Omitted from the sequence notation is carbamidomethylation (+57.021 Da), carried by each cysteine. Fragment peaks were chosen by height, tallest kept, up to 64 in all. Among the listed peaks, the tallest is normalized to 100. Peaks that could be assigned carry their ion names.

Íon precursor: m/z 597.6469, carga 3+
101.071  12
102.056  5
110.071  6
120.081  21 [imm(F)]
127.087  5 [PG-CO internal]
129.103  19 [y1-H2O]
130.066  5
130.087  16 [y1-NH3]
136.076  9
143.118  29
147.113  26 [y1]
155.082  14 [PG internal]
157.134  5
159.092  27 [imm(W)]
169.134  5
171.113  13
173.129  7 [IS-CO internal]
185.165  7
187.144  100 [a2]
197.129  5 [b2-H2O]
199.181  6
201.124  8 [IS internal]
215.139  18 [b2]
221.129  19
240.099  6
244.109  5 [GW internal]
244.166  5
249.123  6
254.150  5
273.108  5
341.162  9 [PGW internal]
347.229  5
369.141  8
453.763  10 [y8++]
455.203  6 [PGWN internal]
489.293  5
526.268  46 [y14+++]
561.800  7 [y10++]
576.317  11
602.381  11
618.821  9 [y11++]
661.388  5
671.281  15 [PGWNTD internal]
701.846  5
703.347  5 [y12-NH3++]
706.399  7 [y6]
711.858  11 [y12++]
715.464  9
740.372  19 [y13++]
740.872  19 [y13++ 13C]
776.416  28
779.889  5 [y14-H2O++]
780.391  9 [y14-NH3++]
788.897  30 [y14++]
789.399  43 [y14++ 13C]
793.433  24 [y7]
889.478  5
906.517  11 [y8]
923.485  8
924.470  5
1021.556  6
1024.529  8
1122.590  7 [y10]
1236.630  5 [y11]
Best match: TLPGWNTDISNARAFK, probability 99%
Modifications: none; Molecular formula: C80H123N23O24; Monoisotopic mass: 1789.9111 Da; Precursor error: +4.3 ppm; Intensity explained: 68%; Source protein: Adenylosuccinate synthetase isozyme 2 (ADSS2, P30520)

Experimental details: Source species: Homo sapiens. Experimental condition: method: Q Exactive, LC-MS/MS. Proteolytic enzyme: trypsin. The technique used to fragment the peptides was HCD.